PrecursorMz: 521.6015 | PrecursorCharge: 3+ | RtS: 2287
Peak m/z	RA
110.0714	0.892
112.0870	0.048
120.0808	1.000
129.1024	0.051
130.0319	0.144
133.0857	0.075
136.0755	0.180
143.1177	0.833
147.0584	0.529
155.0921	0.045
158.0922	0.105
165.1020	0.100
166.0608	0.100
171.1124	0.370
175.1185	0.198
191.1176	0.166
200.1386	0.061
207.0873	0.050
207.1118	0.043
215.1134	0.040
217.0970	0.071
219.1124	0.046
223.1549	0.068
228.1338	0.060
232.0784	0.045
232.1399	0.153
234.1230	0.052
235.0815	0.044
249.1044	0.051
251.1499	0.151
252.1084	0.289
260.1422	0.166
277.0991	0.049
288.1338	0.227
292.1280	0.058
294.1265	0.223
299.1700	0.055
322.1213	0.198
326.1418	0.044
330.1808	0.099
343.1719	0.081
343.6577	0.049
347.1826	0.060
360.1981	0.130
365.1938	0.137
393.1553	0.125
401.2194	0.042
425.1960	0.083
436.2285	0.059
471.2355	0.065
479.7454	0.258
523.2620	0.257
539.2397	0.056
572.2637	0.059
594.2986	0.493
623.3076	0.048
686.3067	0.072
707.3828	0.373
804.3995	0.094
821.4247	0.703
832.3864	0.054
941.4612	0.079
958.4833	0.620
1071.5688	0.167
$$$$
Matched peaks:
175.1185	y1
232.1399	y2
360.1981	y3
523.2620	y4
594.2986	y5
707.3828	y6
821.4247	y7
958.4833	y8
479.7454	y8^2
1071.5688	y9
623.3076	y10^2
171.1124	b2
158.0922	y1-17
215.1134	y2-17
343.1719	y3-17
804.3995	y7-17
941.4612	y8-17
471.2355	y8-17^2
143.1177	a2
191.1176	internal AF-28
200.1386	internal NI-28
219.1124	internal AF
223.1549	internal IH-28
228.1338	internal NI
251.1499	internal IH
252.1084	internal HN
292.1280	internal YQ
294.1265	internal FC(pam)-28
299.1700	internal NIA
322.1213	internal FC(pam)
365.1938	internal IHN
393.1553	internal AFC(pam)
425.1960	internal C(pam)IH
436.2285	internal HNIA
539.2397	internal C(pam)IHN
572.2637	internal FC(pam)IH
110.0714	imm. H
112.0870	imm. R-17
120.0808	imm. F
136.0755	imm. Y
Ranked matches:
  VAFC(pam)IHNIAYQGR - 0.85
Molecular formula: C70H107N21O18S
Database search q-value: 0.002

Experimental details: Proteins were subjected to digestion with trypsin. Fragmentation mode: HCD.